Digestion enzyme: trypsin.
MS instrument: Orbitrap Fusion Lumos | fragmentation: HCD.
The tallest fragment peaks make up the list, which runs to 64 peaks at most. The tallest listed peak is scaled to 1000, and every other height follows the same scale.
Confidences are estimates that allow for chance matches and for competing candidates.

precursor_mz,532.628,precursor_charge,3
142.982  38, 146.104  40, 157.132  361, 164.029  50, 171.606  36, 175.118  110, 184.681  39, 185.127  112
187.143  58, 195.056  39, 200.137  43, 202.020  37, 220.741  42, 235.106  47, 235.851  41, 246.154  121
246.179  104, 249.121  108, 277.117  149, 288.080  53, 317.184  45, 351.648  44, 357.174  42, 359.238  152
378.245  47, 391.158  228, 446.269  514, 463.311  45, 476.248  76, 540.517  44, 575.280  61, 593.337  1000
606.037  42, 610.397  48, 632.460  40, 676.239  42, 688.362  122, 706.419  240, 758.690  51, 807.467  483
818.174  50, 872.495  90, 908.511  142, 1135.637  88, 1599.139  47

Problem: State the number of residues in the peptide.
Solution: Residue count: 14.

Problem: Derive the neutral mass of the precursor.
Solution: In daltons, 1594.862, from (m/z − 1.00728) × 3.

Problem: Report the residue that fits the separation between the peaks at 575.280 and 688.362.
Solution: The match is leucine or isoleucine (L/I): gap 113.082, residue mass 113.084.

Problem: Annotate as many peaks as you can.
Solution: y1 at 175.118, y2 at 246.154, y3 at 359.238, y4 at 446.269, y5 at 593.337, y6 at 706.419, y7 at 807.467, y8 at 908.511, y10 at 1135.637, b2 at 185.127, b5 at 575.280, b6 at 688.362, a2 at 157.132, internal FS at 235.106, internal FE-CO at 249.121, internal FE at 277.117, internal ENL at 357.174, internal FEN at 391.158

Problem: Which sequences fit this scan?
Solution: AIFENLTTLFSLAR - 99%